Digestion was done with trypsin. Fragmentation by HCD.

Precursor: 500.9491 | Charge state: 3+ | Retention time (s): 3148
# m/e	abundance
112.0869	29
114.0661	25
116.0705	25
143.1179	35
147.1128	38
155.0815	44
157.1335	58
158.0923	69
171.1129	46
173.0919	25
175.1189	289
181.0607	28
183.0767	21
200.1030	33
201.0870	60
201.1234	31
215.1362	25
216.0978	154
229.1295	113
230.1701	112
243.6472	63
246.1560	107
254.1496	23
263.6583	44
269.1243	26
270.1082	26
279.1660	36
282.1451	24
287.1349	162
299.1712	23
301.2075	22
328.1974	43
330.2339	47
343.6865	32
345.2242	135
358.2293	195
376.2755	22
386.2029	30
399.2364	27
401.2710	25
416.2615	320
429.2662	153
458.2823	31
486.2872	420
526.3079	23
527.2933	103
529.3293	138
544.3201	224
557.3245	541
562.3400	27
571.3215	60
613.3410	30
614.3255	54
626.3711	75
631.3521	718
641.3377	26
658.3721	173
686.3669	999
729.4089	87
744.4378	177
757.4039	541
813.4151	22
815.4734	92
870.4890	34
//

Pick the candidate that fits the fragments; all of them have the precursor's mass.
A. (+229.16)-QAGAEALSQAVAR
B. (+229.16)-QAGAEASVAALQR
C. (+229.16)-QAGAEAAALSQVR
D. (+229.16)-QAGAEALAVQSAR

A, which is (+229.16)-QAGAEALSQAVAR. How many b and y ions does each candidate match? 15 for A, 10 for B, 9 for C and 12 for D.

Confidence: 99%
Peak annotations: 175.1189 = y1; 246.1560 = y2; 345.2242 = y3; 416.2615 = y4; 544.3201 = y5; 631.3521 = y6; 744.4378 = y7; 815.4734 = y8; 358.2293 = b1; 429.2662 = b2; 486.2872 = b3; 557.3245 = b4; 686.3669 = b5; 757.4039 = b6; 870.4890 = b7; 158.0923 = y1-NH3; 229.1295 = y2-NH3; 328.1974 = y3-NH3; 399.2364 = y4-NH3; 527.2933 = y5-NH3; 613.3410 = y6-H2O; 614.3255 = y6-NH3; 330.2339 = a1; 401.2710 = a2; 529.3293 = a4; 658.3721 = a5; 729.4089 = a6; 143.1179 = int AV-CO; 171.1129 = int AV; 173.0919 = int AE-CO; 183.0767 = int AE-H2O; 200.1030 = int QA; 201.0870 = int AE; 201.1234 = int LS; 216.0978 = int SQ; 269.1243 = int SQA-H2O; 287.1349 = int SQA; 299.1712 = int QAV; 386.2029 = int SQAV; 112.0869 = R-NH3 immonium; 230.1701 = whole tag